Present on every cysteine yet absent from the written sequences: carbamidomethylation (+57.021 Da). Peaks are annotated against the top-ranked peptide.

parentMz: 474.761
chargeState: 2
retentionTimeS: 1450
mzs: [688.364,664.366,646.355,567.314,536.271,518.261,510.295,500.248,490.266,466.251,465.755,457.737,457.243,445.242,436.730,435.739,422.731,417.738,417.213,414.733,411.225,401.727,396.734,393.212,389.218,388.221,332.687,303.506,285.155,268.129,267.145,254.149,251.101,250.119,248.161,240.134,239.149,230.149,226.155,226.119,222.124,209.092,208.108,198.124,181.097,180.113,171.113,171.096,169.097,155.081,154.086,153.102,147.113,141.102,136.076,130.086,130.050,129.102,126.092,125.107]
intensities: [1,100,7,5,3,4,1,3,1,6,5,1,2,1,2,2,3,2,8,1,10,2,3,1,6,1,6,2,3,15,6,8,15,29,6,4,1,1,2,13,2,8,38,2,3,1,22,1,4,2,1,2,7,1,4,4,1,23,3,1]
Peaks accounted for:
| m/z | ion |
|---|---|
| 147.113 | y1 +K |
| 248.161 | y2 +T |
| 411.225 | y3 +Y |
| 510.295 | y4 +V |
| 567.314 | y5 +G |
| 664.366 | y6 +P |
| 332.687 | y6^2 |
| 396.734 | y7^2 +K |
| 285.155 | b2 +[Acetyl]-NK |
| 129.102 | y1-H2O |
| 130.086 | y1-NH3 |
| 230.149 | y2-H2O |
| 393.212 | y3-H2O |
| 646.355 | y6-H2O |
| 388.221 | y7-NH3^2 |
| 267.145 | b2-H2O |
| 268.129 | b2-NH3 |
| 465.755 | parent-H2O^2 |
| 466.251 | parent-NH3^2 |
| 155.081 | internal-PG |
| 226.155 | internal-KP |
| 254.149 | internal-PGV |
| 417.213 | internal-PGVY |
| 518.261 | internal-PGVYT |
| 136.076 | Imm-Y |
Candidates, best first:
- [Acetyl]-NKPGVYTK (0.60)
- NK[Acetyl]PGVYTK (0.30)
The doubt is over which residue is modified.
Precursor neutral mass: 947.507 Da

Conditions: The sample was obtained from Homo sapiens. The digest was prepared with trypsin. Fragmentation mode: HCD.